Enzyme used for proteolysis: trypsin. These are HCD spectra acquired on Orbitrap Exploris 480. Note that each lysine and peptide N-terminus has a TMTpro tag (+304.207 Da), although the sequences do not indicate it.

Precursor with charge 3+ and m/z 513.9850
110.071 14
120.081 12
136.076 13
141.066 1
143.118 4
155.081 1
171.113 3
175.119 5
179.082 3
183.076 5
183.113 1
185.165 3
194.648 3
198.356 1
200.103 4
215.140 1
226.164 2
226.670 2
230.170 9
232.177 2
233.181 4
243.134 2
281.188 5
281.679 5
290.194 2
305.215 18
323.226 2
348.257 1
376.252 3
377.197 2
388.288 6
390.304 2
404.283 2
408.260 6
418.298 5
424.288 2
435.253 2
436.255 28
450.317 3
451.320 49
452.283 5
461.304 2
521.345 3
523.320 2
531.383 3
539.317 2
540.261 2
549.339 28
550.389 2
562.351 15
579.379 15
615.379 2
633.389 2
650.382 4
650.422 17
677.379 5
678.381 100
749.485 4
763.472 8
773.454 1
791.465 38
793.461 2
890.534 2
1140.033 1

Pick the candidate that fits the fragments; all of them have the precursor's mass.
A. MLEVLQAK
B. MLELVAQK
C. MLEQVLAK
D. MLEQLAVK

The answer is B, MLELVAQK. The b and y ions that match come to 7 for A, 11 for B, 5 for C and 6 for D.

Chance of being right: 0.99
Fragment annotation:
143.118  internal VA-CO
171.113  internal VA
200.103  internal AQ
215.140  internal LE-CO
226.164  y1++
243.134  internal LE
281.679  y2-NH3++
290.194  y2++
305.215  tag ion
408.260  a1
436.255  b1
451.320  y1
521.345  a2
549.339  b2
562.351  y2-NH3
579.379  y2
633.389  y3-NH3
650.382  a3
650.422  y3
678.381  b3
749.485  y4
763.472  a4
773.454  b4-H2O
791.465  b4
890.534  b5